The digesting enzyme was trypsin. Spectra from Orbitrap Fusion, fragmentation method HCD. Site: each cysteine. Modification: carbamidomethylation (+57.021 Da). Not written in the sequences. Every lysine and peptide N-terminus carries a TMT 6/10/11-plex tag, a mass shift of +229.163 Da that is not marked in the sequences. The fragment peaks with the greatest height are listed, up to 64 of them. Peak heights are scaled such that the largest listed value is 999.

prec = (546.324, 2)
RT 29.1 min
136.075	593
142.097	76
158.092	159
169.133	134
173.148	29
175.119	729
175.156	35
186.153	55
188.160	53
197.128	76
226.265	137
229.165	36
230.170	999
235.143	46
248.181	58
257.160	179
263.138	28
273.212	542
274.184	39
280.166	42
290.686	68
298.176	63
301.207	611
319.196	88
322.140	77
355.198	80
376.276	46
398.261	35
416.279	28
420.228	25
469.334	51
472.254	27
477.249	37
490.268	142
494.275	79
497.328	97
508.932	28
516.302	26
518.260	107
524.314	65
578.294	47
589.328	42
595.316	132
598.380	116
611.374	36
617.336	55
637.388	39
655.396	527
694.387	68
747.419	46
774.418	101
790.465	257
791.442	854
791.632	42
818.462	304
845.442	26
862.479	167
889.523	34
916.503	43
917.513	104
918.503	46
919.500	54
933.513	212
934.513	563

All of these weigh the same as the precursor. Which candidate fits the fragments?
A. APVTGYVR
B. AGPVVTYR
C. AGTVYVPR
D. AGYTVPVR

A, i.e. APVTGYVR. The b and y ions that match come to 13 for A, 4 for B, 4 for C and 6 for D.

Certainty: 99%
Annotated peaks: 136.08 (imm Y), 158.09 (y1-NH3), 169.13 (int(PV-CO)), 175.12 (y1), 197.13 (int(PV)), 230.17 (cleaved tag), 235.14 (int(YV-CO)), 257.16 (y2-NH3), 263.14 (int(YV)), 273.21 (a1), 274.18 (y2), 280.17 (int(PVT-H2O)), 298.18 (int(PVT)), 301.21 (b1), 322.14 (int(TGY)), 355.20 (int(PVTG)), 398.26 (b2), 420.23 (y3-NH3), 469.33 (a3), 477.25 (y4-NH3), 494.28 (y4), 497.33 (b3), 518.26 (int(PVTGY)), 578.29 (y5-NH3), 595.32 (y5), 598.38 (b4), 637.39 (b5-H2O), 655.40 (b5), 694.39 (y6), 774.42 (y7-NH3), 790.47 (a6), 791.44 (y7), 818.46 (b6), 917.51 (b7)